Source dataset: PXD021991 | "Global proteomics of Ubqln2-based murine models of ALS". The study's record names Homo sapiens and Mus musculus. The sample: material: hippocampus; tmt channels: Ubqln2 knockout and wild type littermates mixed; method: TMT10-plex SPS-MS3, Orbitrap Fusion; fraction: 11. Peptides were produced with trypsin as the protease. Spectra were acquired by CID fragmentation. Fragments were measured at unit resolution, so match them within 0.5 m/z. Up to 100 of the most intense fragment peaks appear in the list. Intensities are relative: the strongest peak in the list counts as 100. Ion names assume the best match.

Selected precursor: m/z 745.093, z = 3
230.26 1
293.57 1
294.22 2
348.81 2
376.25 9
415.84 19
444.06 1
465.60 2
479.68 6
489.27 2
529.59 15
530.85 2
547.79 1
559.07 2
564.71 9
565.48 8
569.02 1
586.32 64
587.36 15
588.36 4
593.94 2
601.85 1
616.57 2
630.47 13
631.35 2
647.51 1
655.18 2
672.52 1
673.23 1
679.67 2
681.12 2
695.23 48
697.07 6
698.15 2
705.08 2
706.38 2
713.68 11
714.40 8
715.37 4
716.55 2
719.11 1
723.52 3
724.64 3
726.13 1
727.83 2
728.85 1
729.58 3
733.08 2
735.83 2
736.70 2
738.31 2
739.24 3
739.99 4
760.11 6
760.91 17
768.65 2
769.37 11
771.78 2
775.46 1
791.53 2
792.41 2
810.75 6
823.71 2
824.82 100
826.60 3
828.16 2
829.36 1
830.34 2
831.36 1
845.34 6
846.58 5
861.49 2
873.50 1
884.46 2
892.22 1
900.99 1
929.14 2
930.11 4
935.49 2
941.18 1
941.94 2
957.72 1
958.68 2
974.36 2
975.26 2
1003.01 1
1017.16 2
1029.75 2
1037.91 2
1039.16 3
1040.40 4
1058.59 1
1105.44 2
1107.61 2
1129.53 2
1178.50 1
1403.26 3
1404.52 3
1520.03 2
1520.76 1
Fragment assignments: 376.25 y1 +K(tmt); 489.27 y2 +L; 586.32 y3 +P; 714.40 y4 +Q; 845.34 y5 +M; 974.36 y6 +E; 415.84 b3++ +(tmt)-K(tmt)QD; 479.68 b5++ +GA; 529.59 b6++ +V; 564.71 b7++ +A; 630.47 b8++ +M; 695.23 b9++ +E; 824.82 b11++ +MQ
Possible identities:
#1 (tmt)-K(tmt)QDGAVAMEMQPLK(tmt), probability 99%
Mods: a TMT 6/10/11-plex tag on the N-terminus, a TMT 6/10/11-plex tag on K1 and a TMT 6/10/11-plex tag on K14
Molecular formula: C89[13C]12H172N21[15N]3O27S2
Calculated mass: 2232.2579 Da
Explained intensity: 56%
Bonds covered: 10 of 13
Order not fixed by the main ion series: K1-D3, G4-A5